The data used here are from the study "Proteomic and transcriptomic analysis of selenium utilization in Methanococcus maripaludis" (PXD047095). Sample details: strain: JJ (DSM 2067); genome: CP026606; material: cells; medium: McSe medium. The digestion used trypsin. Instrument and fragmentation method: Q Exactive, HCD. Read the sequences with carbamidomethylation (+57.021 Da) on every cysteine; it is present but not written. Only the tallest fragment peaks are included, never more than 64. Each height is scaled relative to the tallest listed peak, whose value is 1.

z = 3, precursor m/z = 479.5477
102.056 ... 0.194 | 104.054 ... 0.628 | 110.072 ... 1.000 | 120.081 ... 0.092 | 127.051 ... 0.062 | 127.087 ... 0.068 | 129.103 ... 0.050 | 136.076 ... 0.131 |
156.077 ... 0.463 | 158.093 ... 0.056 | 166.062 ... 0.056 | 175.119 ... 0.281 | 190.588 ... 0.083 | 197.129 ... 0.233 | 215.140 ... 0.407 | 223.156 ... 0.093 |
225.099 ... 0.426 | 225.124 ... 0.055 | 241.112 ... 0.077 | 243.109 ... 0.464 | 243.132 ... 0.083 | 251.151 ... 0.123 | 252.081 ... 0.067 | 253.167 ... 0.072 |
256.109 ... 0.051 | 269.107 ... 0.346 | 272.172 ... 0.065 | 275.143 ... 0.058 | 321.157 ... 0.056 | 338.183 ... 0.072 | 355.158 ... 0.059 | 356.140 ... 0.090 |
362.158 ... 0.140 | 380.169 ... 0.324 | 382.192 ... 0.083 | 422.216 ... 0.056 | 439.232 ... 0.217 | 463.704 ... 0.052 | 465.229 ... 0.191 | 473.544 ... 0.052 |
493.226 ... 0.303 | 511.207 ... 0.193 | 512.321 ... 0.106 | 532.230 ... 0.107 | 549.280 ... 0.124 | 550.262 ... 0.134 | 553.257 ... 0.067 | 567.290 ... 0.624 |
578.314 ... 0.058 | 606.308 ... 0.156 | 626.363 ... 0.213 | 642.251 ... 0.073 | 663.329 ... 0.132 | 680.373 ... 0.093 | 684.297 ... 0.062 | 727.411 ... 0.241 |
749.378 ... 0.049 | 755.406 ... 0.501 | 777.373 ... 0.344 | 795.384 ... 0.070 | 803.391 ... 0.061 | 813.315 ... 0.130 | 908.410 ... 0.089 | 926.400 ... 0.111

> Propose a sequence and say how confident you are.
ELMHLGNMMHSH
Reliability: very strong, 99%

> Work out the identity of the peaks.
immonium H (110.072), immonium M (104.054), y2 (243.109), y1 (156.077), y2-H2O (225.099), a2 (215.140), internal MH (269.107), b7-H2O (777.373), y3 (380.169), b4-H2O (493.226), a1 (102.056), y4 (511.207), b5-H2O (606.308), y3-H2O (362.158), b6-H2O (663.329), y7 (813.315), internal HL (251.151), y8 (926.400), y9^2 (532.230), internal HL-CO (223.156), internal MHS (356.140), b8-H2O (908.410), y3^2 (190.588), b2 (243.132), internal LMH (382.192), internal MH-CO (241.112), y5 (642.251), b7 (795.384), y9^3 (355.158), internal HLGN (422.216), b2-H2O (225.124), y8^2 (463.704), parent-H2O^3 (473.544), y4^2 (256.109)